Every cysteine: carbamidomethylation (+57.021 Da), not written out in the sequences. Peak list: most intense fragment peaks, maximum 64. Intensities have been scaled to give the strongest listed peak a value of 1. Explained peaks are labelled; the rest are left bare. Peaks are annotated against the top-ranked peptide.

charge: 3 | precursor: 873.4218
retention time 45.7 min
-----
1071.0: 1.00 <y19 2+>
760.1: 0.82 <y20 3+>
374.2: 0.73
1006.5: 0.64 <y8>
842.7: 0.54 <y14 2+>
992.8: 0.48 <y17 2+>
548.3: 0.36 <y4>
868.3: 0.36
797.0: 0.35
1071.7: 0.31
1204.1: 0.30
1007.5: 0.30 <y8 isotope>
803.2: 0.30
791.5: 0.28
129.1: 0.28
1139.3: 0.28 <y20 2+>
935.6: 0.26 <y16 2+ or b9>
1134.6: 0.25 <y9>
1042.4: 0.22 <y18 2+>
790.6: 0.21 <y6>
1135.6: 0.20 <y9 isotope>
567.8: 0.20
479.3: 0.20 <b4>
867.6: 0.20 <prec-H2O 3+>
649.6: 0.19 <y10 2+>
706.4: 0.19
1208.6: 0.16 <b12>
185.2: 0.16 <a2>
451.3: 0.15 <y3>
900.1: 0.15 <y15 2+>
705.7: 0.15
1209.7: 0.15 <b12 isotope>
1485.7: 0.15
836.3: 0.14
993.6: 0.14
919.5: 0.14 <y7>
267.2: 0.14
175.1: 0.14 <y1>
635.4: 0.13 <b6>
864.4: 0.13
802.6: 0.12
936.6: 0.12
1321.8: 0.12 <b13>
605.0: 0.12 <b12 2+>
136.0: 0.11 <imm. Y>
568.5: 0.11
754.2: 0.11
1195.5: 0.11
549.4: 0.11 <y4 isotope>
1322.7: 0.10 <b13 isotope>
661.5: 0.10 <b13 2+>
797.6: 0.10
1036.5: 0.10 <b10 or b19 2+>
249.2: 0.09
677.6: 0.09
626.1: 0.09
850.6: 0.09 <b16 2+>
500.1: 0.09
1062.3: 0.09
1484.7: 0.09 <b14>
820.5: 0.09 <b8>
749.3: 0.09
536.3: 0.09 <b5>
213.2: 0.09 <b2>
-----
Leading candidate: LVEHGVNADTGDLYKSENQPFER
Estimated confidence: almost certain, 99%
PTMs: none
Theoretical neutral mass: 2617.2409 Da
Precursor mass error: +1.0 ppm
Share of listed intensity explained: 61%
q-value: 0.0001
Observed mass: 2617.244 Da
Residues whose order the peaks leave open: L1-V2, N7-A8, T10-D12, N18-Q19, F21-E22

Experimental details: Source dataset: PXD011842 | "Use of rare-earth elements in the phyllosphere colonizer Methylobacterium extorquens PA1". The sample originates from Methylorubrum extorquens PA1. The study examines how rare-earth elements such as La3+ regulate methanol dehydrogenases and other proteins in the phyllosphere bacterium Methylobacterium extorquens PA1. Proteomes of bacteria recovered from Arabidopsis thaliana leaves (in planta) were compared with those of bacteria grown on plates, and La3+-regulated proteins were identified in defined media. The sample: strain: PA1; material: bacterial cells. Proteolytic enzyme: trypsin. MS2 spectra: HCD, acquired on Orbitrap Fusion. MS2 resolution: low (0.5 m/z tolerance).